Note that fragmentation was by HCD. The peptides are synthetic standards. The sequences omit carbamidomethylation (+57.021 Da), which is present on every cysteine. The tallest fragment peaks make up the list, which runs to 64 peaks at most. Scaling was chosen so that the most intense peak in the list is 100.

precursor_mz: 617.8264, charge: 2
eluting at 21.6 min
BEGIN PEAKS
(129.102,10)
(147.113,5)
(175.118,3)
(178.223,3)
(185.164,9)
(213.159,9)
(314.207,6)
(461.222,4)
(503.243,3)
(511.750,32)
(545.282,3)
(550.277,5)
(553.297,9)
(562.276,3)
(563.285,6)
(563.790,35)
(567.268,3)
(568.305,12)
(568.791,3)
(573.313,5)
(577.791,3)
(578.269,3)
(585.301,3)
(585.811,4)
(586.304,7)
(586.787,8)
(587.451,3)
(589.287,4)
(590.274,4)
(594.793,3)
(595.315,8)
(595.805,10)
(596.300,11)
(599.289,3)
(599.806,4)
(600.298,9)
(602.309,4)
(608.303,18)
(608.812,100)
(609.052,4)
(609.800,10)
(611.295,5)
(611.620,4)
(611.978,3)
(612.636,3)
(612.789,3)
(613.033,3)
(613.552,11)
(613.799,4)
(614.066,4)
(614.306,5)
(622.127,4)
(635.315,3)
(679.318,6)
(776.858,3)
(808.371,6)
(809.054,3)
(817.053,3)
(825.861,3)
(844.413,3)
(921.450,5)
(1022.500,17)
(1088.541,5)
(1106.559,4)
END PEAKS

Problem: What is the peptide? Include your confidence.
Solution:
  VLTLEERCSK, very strong, 99%

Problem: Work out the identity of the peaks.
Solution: 129.102 = y1-H2O; 147.113 = y1; 185.164 = a2; 213.159 = b2; 314.207 = b3; 461.222 = y7 2+; 503.243 = y8-NH3 2+; 511.750 = y8 2+; 550.277 = y4; 608.812 = prec-H2O 2+; 679.318 = y5; 808.371 = y6; 921.450 = y7; 1022.500 = y8; 1088.541 = b9

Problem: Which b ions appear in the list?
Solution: b2, b3 and b9.